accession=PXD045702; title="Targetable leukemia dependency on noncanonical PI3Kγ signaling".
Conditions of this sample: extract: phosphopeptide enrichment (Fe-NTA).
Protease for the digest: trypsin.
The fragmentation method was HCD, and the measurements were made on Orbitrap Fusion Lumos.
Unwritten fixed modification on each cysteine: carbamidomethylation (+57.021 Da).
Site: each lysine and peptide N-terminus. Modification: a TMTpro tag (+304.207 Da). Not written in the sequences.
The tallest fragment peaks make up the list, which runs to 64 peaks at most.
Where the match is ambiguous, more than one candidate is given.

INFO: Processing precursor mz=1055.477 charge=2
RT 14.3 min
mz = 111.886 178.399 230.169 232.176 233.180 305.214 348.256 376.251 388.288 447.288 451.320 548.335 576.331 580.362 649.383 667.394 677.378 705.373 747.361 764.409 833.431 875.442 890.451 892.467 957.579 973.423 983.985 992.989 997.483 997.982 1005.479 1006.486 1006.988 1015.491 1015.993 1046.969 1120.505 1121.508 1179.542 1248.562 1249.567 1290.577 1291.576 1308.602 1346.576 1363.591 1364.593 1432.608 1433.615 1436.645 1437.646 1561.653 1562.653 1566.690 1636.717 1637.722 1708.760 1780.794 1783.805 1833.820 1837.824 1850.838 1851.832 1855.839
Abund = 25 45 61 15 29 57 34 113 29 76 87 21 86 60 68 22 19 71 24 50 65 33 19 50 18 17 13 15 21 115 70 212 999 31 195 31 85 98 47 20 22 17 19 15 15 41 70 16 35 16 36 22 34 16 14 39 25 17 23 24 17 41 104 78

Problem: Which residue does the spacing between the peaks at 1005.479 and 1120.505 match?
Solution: A gap of 115.026 fits aspartate (D), residue mass 115.027.

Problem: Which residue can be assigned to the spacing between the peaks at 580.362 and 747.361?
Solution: The gap comes to 166.999. The residue that fits is serine (S) with phosphorylation, residue mass 166.998.

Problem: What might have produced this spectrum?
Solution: AAEEQGDDQDS[Phospho]EK
Confidence: 99%

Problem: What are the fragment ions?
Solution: {"305.21": "intact tag", "348.26": "a1+", "376.25": "b1+", "447.29": "b2+", "451.32": "y1+", "548.34": "a3+", "576.33": "b3+", "580.36": "y2+", "649.38": "y3-H3PO4+", "677.38": "a4+", "705.37": "b4+", "747.36": "y3+", "764.41": "y4-H3PO4+", "833.43": "b5+", "890.45": "b6+", "892.47": "y5-H3PO4+", "973.42": "y5-NH3+", "1005.48": "b7+", "1006.49": "prec-H3PO4++", "1046.97": "prec-NH3++", "1120.51": "b8+", "1121.51": "b8+ 13C", "1179.54": "y8-H3PO4+", "1248.56": "b9+", "1249.57": "b9+ 13C", "1346.58": "b10-NH3+", "1363.59": "b10+", "1432.61": "b11-H3PO4+", "1436.65": "y10-H3PO4+", "1561.65": "b12-H3PO4+", "1562.65": "b12-H3PO4+ 13C", "1636.72": "y12-H3PO4+"}